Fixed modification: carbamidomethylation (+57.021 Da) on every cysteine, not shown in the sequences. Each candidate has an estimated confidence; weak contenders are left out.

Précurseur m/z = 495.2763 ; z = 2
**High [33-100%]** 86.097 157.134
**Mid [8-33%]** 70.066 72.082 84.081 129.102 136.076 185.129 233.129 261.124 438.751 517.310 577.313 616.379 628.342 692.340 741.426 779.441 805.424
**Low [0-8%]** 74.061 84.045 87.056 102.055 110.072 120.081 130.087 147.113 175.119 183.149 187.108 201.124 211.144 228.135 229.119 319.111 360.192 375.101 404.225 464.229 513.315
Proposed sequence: AIIDIM(+15.99)AAR, confident, 99%
Chemical formula: C42H76N12O13S
Calculated monoisotopic mass: 988.5376 Da
Mass error: +0.5 ppm
Bond coverage: 5 of 8
Species: Cupriavidus necator
Measured neutral mass: 988.538 Da
Residues the ladder does not order: A1-I2, M6-A8
Peak assignments: 86.10 [L/I immonium] | 157.13 [a2] | 175.12 [y1] | 185.13 [b2] | 201.12 [int(ID-CO)] | 229.12 [int(ID)] | 464.23 [y4] | 513.32 [y5-CH4SO] | 577.31 [y5] | 628.34 [y6-CH4SO] | 692.34 [y6] | 741.43 [y7-CH4SO] | 805.42 [y7]
Another precursor seems to contribute: LPYVLAASR (2+, m/z 495.29): 211.14 [b2] | 404.23 [y4] | 517.31 [y5] | 616.38 [y6] | 779.44 [y7]

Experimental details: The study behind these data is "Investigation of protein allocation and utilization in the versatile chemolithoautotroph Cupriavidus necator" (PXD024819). Origin (species): Cupriavidus necator H16. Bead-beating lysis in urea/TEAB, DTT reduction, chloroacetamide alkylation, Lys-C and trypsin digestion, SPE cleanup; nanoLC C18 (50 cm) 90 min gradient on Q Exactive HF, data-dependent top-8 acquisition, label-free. Sample details: strain: H16 (DSM 428); genome: GCA_000009285.2; material: whole cells; setting: chemostat steady state; medium: minimal medium, ammonium limitation (fructose carbon source); dilution rate: 0.25 per hour. The peptides come from proteins digested with trypsin. The instrument was Q Exactive HF, and the fragmentation method was HCD.